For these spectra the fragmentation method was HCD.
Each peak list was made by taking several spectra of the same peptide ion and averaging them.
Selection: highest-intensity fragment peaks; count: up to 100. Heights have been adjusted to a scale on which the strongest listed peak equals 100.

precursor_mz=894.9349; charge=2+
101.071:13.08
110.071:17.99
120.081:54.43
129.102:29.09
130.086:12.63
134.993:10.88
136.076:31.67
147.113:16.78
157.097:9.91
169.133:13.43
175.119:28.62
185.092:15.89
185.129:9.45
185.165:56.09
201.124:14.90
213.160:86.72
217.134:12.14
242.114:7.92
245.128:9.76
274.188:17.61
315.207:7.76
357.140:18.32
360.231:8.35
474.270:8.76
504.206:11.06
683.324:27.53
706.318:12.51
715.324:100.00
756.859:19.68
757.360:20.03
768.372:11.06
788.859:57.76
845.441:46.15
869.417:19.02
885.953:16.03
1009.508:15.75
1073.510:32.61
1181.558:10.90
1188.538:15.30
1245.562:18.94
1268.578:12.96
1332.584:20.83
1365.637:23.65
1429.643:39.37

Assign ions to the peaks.
ion	m/z
y1 +R	175.12
y2 +V	274.19
y4 +AE	474.27
y6 +FM[Oxidation]	768.37
y7 +T	869.42
y9 +GF	1073.51
y10 +N[Deamidated]	1188.54
y11 +G	1245.56
y12 +S	1332.58
y13 +P	1429.64
y13^2+	715.32
y14^2+ +F	788.86
b2 +VI	213.16
b3 +F	360.23
y9-64	1009.51
y11-64	1181.56
y12-64	1268.58
y13-64	1365.64
y13-64^2+	683.32
y13-18^2+	706.32
y14-64^2+	756.86
a2	185.17
int(PS-28)	157.10
int(PS)	185.09
int(FP-28)	217.13
int(PSG)	242.11
int(FP)	245.13
int(PSGN[Deamidated])	357.14
immonium F	120.08
y14-64^2+ isotope	757.36

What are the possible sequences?
VIFPSGN[Deamidated]GFTFM[Oxidation]AEVR, probability 99%

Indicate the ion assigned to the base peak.
The m/z 715.324 peak is y13^2+, meaning the last 13 residues (PSGNGFTFMAEVR), charge 2+.

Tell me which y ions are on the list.
y1, y2, y4, y6, y7, y9, y10, y11, y12, y13 and y14.

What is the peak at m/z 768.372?
m/z 768.372: y6, the last 6 residues (FMAEVR), charge 1+.